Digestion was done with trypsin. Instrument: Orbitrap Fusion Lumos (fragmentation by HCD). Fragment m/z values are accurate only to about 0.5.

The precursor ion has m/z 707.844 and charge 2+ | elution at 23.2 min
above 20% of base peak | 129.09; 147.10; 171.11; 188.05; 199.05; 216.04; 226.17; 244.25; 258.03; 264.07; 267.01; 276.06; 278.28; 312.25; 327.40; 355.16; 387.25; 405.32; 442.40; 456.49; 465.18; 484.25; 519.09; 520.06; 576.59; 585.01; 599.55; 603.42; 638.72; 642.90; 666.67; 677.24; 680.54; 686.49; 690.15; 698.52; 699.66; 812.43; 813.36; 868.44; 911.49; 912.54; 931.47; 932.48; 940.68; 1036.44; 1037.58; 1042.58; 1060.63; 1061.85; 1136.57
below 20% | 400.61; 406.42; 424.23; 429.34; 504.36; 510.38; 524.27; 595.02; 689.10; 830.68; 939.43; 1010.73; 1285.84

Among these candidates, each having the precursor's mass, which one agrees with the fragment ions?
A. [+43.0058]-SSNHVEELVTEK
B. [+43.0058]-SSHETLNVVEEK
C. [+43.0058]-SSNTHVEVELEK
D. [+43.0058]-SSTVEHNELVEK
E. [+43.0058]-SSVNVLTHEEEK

Result: B, [+43.0058]-SSHETLNVVEEK.

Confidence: strong
Assignments: 1060.63 y(9), 931.47 y(8), 599.55 y(10)++, 911.49 b(8), 812.43 b(7), 484.25 b(4), 405.32 y(3), 129.09 y(1)-H2O, 932.48 y(8) iso1, 642.90 y(11)++, 813.36 b(7) iso1, 355.16 b(3), 912.54 b(8) iso1, 147.10 y(1), 603.42 y(5), 1042.58 y(9)-H2O, 456.49 b(8)++, 698.52 b(6), 504.36 y(4)